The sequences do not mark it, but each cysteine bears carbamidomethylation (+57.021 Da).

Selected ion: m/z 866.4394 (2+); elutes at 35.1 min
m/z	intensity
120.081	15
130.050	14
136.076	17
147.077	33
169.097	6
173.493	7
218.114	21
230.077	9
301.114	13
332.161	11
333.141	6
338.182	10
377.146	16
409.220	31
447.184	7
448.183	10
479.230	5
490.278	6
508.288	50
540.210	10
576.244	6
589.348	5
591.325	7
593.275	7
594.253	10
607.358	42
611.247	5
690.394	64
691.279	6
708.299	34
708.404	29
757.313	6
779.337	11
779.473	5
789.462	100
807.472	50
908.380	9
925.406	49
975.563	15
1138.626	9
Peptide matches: {"VTHAVVTVPAYFNDAQ": 0.99}
Elemental formula: C79H118N20O24 | Precursor error: +0.8 ppm | Bonds covered: 12 of 15 | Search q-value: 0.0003 | Taxon: Homo sapiens | Neutral mass: 1730.864 Da | Residues the ladder does not order: V1-H3, P9-A10
Fragment matches:
- b8-H2O, 789.462
- b7-H2O, 690.394
- b8, 807.472
- b5, 508.288
- y8, 925.406
- b6, 607.358
- internal-PAYFND, 708.299
- y1, 147.077
- b4, 409.220
- b7, 708.404
- y2, 218.114
- Imm-Y, 136.076
- internal-FND, 377.146
- Imm-F, 120.081
- b10, 975.563
- y1-NH3, 130.050
- internal-NDA, 301.114
- internal-PAY, 332.161
- y5, 594.253
- internal-YFND, 540.210
- internal-FNDA, 448.183
- b3, 338.182
- internal-ND, 230.077
- b11, 1138.626
- y8-NH3, 908.380
- internal-PAYFN, 593.275
- y4, 447.184
- y3, 333.141
- y6, 757.313
- y5-H2O, 576.244
- b5-H2O, 490.278
- internal-PA, 169.097
- a8, 779.473
- internal-PAYF, 479.230
- b6-H2O, 589.348

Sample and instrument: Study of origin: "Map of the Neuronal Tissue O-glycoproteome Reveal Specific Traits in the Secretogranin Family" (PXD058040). The analysed material came from Homo sapiens. The sample: strain: SH-SY5Y; material: conditioned culture medium (secretome); genotype: wild type; medium: serum-free RPMI. Protein cleavage by trypsin. Fragmentation by HCD; spectra measured on Orbitrap Fusion.